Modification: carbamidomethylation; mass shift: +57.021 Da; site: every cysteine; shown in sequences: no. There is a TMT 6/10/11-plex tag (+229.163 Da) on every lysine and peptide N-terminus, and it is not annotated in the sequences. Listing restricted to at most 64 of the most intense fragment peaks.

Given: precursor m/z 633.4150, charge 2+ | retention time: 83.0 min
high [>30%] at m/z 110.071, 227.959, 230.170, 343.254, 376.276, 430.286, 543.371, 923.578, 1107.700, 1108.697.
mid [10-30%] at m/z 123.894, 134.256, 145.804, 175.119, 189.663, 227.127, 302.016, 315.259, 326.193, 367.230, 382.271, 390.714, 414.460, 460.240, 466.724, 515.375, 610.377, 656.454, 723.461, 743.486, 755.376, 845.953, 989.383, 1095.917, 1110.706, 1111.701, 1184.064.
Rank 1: LSILSFK, very strong
Chemical formula: C55[13C]8H106N10[15N]2O14
Error: -0.5 ppm
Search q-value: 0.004
Measured neutral mass: 1264.815 Da
Peak identities:
230.17  tag ion
343.25  b1
923.58  y6
430.29  b2
376.28  y1
543.37  b3
656.45  b4
723.46  y4
743.49  b5
610.38  y3
315.26  a1
515.38  a3

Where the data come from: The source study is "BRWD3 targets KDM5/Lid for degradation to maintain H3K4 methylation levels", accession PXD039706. Species of origin: Drosophila melanogaster. Sample conditions: material: embryos; time: 18-24 h after egg laying; extract: anti-HA immunoprecipitation; mixed conditions: BRWD3-HA IP and Oregon-R control IP, 3 replicates each. The digesting enzyme was trypsin. Instrument = Orbitrap Fusion; fragmentation = HCD.